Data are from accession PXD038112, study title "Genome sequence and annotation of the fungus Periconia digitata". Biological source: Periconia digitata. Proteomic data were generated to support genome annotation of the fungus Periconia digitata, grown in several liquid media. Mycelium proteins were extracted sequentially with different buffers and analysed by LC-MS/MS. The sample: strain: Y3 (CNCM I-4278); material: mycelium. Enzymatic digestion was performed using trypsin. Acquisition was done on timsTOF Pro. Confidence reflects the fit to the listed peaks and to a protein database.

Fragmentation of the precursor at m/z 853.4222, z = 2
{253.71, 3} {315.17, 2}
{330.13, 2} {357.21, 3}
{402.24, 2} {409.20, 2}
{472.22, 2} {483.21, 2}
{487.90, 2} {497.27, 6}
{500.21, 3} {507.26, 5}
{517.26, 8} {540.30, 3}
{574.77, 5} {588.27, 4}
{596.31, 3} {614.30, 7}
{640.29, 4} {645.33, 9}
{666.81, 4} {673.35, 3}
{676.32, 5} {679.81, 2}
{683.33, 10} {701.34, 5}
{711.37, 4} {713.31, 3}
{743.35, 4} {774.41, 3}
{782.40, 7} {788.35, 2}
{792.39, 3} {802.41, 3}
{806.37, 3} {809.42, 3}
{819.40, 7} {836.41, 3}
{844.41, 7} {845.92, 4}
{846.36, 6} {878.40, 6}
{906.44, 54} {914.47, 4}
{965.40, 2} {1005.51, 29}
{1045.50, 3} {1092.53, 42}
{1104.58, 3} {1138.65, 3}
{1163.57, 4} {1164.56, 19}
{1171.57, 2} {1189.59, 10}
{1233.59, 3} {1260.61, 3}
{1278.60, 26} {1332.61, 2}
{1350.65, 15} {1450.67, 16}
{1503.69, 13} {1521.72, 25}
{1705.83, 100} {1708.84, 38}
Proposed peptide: AIATADASVNFQDNIR
Certainty: 99%
Elemental formula: C72H116N22O26
Mass error: -7.8 ppm
Intensity explained: 66%
Bond coverage: 12 of 15
Protein's organism: Periconia digitata
Measured neutral mass: 1704.830 Da
Cleavage: one end was not made by the enzyme
Stretches of unproven order: A1-I2, N14-R16
Ion assignments:
- 357.21: b4
- 402.24: y3
- 614.30: b7
- 645.33: y5
- 666.81: y12-NH3(2+)
- 673.35: a8
- 683.33: b8-H2O
- 701.34: b8
- 782.40: b9-H2O
- 792.39: y6
- 844.41: precursor-H2O(2+)
- 906.44: y7
- 914.47: b10
- 1005.51: y8
- 1092.53: y9
- 1163.57: y10
- 1171.57: b12-H2O
- 1189.59: b12
- 1260.61: y11-H2O
- 1278.60: y11
- 1332.61: y12-NH3
- 1450.67: y13
- 1503.69: y14-H2O
- 1521.72: y14
- 1705.83: precursor